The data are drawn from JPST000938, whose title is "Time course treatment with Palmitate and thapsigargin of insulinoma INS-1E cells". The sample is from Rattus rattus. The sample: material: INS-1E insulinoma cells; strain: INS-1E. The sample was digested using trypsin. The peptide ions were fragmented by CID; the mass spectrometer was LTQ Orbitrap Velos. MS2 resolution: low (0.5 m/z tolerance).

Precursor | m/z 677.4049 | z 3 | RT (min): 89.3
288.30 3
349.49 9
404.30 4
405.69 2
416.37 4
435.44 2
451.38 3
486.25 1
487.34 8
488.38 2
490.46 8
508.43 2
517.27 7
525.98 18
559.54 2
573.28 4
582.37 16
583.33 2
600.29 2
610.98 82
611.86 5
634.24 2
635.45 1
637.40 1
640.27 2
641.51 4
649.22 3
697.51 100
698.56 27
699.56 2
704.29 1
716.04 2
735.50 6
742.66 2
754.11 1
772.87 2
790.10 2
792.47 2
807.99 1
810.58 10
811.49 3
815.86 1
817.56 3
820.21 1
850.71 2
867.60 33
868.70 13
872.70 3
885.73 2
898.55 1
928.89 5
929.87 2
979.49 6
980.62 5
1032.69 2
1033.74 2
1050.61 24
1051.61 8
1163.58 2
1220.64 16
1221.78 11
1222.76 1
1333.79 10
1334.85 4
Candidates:
- [iTRAQ8plex]-VLFADEALGLPLAQLR [confident, 99%]
Calculated monoisotopic mass: 2029.1879 Da
Precursor error: +2.5 ppm
Explained intensity: 83%
Protein: Protein phosphatase 1, regulatory subunit 3F (Ppp1r3f, A0A8I6AHW4)
Order taken from the database: L2-A4, D5-E6, L15-R16
Marked peaks:
y2	288.30
y6(2+)	349.49
b1	404.30
y3	416.37
y4	487.34
y4+i	488.38
b6(2+)	490.46
b7(2+)	525.98
b8-H2O(2+)	573.28
b8(2+) or y5-H2O	582.37
b9(2+)	610.98
y6	697.51
y6+i	698.56
b11(2+)	716.04
b4	735.50
y7-H2O	792.47
y7	810.58
y7+i	811.49
y8	867.60
y8+i	868.70
b6	979.49
b7-H2O	1032.69
b7	1050.61
b9	1220.64
b9+i	1221.78
b10	1333.79
b10+i	1334.85